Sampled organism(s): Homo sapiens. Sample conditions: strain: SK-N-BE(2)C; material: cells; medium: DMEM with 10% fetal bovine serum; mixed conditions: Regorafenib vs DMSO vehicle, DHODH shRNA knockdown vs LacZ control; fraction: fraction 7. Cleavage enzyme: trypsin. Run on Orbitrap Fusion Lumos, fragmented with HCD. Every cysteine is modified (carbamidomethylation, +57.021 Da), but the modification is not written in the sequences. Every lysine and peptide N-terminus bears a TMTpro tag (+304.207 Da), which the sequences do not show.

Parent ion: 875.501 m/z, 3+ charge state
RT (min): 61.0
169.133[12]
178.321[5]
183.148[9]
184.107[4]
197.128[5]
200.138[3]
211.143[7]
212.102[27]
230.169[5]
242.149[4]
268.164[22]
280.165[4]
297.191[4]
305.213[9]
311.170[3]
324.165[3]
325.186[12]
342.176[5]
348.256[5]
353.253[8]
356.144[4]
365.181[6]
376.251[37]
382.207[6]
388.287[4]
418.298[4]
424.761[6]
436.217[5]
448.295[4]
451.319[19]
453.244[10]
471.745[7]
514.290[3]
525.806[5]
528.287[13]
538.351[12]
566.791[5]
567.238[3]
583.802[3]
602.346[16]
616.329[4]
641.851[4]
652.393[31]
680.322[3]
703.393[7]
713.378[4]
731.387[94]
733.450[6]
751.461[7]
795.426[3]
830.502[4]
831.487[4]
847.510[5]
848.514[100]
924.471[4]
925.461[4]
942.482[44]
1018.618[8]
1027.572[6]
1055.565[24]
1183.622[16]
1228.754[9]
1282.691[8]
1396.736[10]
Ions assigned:
451.32 → y1 +K
538.35 → y2 +S
652.39 → y3 +N
751.46 → y4 +V
848.51 → y5 +P
424.76 → y5++
1018.62 → y7 +GI
1228.75 → y9 +PL
376.25 → b1 +A
602.35 → b3 +PE
731.39 → b4 +E
942.48 → b6 +PN
1055.57 → b7 +I
1183.62 → b8 +Q
1282.69 → b9 +V
1396.74 → b10 +N
733.45 → y4-H2O
830.50 → y5-H2O
831.49 → y5-NH3
713.38 → b4-H2O
924.47 → b6-H2O
925.46 → b6-NH3
348.26 → a1
703.39 → a4
1027.57 → a7
169.13 → internal PV-CO
183.15 → internal PL-CO
184.11 → internal PN-CO
197.13 → internal PV
211.14 → internal PL
212.10 → internal PN
242.15 → internal IQ
268.16 → internal PLG
311.17 → internal VNP
325.19 → internal PNI
342.18 → internal QVN
356.14 → internal PEE
382.21 → internal NPLG
453.24 → internal PNIQ
567.24 → internal PEEPN
680.32 → internal PEEPNI
305.21 → cleaved tag
Peptide call: APEEPNIQVNPLGIPVNSK
Probability correct: 0.99
Other candidates: none
Modifications: only the fixed ones
Elemental formula: C105[13C]14H196N26[15N]4O35
Bonds covered: 14 of 18
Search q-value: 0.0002
From protein: Cell surface glycoprotein MUC18 (MCAM, P43121)
Species: Homo sapiens
Observed mass: 2623.481 Da